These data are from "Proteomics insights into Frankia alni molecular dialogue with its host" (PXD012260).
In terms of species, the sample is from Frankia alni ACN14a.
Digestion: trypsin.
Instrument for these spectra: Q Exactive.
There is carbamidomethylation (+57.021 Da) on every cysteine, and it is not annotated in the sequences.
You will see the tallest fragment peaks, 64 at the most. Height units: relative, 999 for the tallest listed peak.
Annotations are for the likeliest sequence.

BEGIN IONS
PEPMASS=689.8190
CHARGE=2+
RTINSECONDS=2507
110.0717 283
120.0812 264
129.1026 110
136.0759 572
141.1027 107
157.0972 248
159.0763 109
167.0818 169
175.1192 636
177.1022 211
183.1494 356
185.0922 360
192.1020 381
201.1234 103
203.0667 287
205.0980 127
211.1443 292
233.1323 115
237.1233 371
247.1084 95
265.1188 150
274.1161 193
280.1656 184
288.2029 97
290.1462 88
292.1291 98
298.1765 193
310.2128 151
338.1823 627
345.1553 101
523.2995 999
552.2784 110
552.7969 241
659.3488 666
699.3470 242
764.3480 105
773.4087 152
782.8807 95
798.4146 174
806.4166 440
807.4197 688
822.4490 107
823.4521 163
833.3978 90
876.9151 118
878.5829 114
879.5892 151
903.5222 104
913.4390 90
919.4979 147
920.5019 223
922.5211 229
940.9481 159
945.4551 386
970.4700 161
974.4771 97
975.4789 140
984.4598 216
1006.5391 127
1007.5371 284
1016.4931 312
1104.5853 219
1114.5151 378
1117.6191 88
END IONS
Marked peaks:
imm. F	120.0812
imm. Y	136.0759
y1	175.1192
a2	237.1233
b2-18	247.1084
b2	265.1188
y2	338.1823
y4	552.2784
y5	699.3470
y6	798.4146
y7	913.4390
y8	970.4700
y10	1114.5151
Best match: YTGSGDVFVDYR
P(correct): 99%
Formula: C62H87N15O21; Theoretical neutral mass: 1377.6201 Da; Precursor mass error: +2.4 ppm; Share of listed intensity explained: 26%; Bonds covered: 8 of 11; Precursor neutral mass: 1377.623 Da